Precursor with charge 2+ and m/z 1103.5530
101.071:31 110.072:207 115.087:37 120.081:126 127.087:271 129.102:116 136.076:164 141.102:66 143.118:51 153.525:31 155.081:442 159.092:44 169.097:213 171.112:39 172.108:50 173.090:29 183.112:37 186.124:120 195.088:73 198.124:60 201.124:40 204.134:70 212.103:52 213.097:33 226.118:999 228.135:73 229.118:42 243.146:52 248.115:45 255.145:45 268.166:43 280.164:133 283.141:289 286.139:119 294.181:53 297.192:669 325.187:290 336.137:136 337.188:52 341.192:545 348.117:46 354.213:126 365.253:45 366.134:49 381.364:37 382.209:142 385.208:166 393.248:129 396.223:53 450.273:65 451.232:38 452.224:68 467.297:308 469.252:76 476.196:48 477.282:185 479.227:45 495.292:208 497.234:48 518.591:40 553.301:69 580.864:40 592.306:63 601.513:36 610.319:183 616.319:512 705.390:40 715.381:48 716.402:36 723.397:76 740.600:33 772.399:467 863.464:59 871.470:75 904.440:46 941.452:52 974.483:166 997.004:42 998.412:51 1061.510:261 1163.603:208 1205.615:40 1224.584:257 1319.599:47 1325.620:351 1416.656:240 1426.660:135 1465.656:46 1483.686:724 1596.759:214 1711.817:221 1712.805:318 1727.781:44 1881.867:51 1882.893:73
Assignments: 226.118 (b(3)); 1483.686 (y(14)); 297.192 (a(4)); 341.192 (y(3)); 616.319 (y(5)); 772.399 (y(7)); 155.081 (b(2)); 1325.620 (y(12)); 467.297 (a(6)); 325.187 (b(4)); 127.087 (a(2)); 1061.510 (y(10)); 1224.584 (y(11)); 1416.656 (b(15)-H2O); 1711.817 (y(16)); 1596.759 (y(15)); 169.097 (int. PA); 495.292 (b(6)); 110.072 (H immonium); 477.282 (b(6)-H2O); 610.319 (b(7)); 385.208 (int. VGID); 974.483 (y(9)); 136.076 (Y immonium); 382.209 (b(5)); 1426.660 (y(13)); 120.081 (F immonium); 354.213 (a(5)); 186.124 (y(2)-H2O); 286.139 (int. GID); 129.102 (y(1)-H2O); 469.252 (y(4)); 723.397 (b(8)); 871.470 (y(8)); 228.135 (int. AVG); 195.088 (int. HG); 204.134 (y(2)); 452.224 (y(4)-NH3); 141.102 (int. PA-CO); 592.306 (b(7)-H2O); 198.124 (a(3)); 863.464 (b(10)-H2O); 941.452 (y(18)++); 143.118 (int. AV-CO); 715.381 (y(6)); 904.440 (y(17)-NH3++); 268.166 (int. PAV); 229.118 (int. ID); 705.390 (b(8)-H2O); 201.124 (int. ID-CO); 171.112 (int. AV); 101.071 (Q immonium)
Suggested sequence: GPAVGIDLGTTYSCVGVFQHGK (confident, 99%)
Molecular formula: C98H152N26O30S
Theoretical neutral mass: 2205.0888 Da
Precursor error: +1.2 ppm
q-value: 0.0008
Order taken from the database: G1-P2, G21-K22

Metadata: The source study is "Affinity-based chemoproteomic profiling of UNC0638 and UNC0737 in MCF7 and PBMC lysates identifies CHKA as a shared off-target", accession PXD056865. The analysed material came from Homo sapiens. Conditions of this sample: strain: MCF7; material: whole cell lysate; extract: affinity pull-down on immobilised UNC0965 (biotinylated UNC0638). Peptides were generated by digestion with trypsin. The measurements were made on Q Exactive. The peak lists were processed by MaxQuant, which moves fragments of known charge to their 1+ m/z.